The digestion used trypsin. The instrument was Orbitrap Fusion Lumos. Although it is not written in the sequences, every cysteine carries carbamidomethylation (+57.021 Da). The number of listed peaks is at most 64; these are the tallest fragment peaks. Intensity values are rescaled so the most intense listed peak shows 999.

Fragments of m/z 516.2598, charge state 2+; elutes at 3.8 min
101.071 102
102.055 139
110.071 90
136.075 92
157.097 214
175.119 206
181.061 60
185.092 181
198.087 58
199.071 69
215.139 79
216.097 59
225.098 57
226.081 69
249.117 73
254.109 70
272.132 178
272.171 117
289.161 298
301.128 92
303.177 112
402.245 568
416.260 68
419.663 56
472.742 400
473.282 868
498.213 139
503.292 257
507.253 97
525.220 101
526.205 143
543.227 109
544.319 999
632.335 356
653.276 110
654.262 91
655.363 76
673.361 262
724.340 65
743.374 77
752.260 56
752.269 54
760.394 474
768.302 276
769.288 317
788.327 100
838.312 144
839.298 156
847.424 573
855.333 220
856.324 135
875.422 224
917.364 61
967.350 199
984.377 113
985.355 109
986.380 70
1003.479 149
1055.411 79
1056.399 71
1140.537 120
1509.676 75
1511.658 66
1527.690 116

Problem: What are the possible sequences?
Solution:
1) SPSQESIGAR	0.99

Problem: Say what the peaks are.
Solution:
847.424	y(8)+
760.394	y(7)+
472.742	y(9)++
632.335	y(6)+
503.292	y(5)+
157.097	a(2)+
175.119	y(1)+
185.092	b(2)+
102.055	imm E
303.177	y(3)+
101.071	imm Q
507.253	prec-H2O++
743.374	y(7)-NH3+
416.260	y(4)+